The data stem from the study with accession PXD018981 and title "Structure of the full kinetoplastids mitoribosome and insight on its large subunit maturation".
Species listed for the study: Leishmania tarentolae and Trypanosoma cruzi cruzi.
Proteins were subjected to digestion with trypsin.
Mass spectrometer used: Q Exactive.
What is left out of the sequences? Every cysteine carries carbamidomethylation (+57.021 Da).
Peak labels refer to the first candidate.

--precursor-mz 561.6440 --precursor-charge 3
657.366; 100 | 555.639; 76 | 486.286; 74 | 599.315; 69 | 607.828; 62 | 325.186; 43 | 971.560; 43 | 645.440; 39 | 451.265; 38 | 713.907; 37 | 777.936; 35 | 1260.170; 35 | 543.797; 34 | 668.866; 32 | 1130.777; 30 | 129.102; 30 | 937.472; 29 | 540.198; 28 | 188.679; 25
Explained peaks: 645.440 = y(5), 971.560 = y(9), 486.286 = y(9)^2+, 543.797 = y(10)^2+ +D, 607.828 = y(11)^2+ +Q, 657.366 = y(12)^2+ +V, 713.907 = y(13)^2+ +L, 777.936 = y(15)^2+ +GA, 129.102 = y(1)-H2O, 599.315 = y(11)-NH3^2+, 451.265 = b(5)-H2O, 555.639 = precursor-H2O^3+
Best candidate: QGALVQDGGPDKRTLK
Assignment confidence: strong
Mods: none | Chemical formula: C71H123N23O24 | Precursor error: -0.6 ppm | Matched intensity: 74% | Backbone bonds with an ion: 7 of 15 | Observed mass: 1681.910 Da | Order taken from the database: G2-A3, G8-D11, K12-K16